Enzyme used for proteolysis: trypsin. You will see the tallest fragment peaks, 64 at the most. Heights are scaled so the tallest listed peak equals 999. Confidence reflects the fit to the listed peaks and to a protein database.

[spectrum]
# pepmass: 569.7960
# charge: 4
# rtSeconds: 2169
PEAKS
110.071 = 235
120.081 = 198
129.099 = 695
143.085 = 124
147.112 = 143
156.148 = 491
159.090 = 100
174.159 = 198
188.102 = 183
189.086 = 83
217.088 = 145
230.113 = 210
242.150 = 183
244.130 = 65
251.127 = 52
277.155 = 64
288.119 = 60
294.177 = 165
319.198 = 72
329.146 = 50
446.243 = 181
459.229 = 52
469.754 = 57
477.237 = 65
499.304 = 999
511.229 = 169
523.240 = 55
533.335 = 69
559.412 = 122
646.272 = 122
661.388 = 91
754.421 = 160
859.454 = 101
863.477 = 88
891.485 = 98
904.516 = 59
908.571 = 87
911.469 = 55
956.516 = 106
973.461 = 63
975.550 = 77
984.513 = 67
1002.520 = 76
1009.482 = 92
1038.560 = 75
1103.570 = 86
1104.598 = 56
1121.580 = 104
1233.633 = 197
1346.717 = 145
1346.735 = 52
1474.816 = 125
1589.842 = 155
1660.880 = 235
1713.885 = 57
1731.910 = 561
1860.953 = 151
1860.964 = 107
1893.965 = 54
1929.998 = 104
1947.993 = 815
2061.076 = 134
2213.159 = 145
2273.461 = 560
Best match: NTLSEAADKIEEADKQTLTAK (almost certain, 99%)
Calculated mass: 2275.1543 Da | Error: +0.2 ppm | Matched intensity: 33% | Cleavages seen: 16 of 20 | Order taken from the database: N1-T2, D14-K15, T17-L18, T19-A20
Explained peaks: 1947.993: y18, 1731.910: y16, 1660.880: y15, 1233.633: y11, 188.102: a2, 1589.842: y14, 1860.953: y17, 1346.717: y12, 147.112: y1, 2061.076: y19, 1474.816: y13, 1929.998: y18-H2O, 661.388: y6, 975.550: y9, 319.198: y3, 533.335: y5, 288.119: internal-SEA, 904.516: y8, 1104.598: y10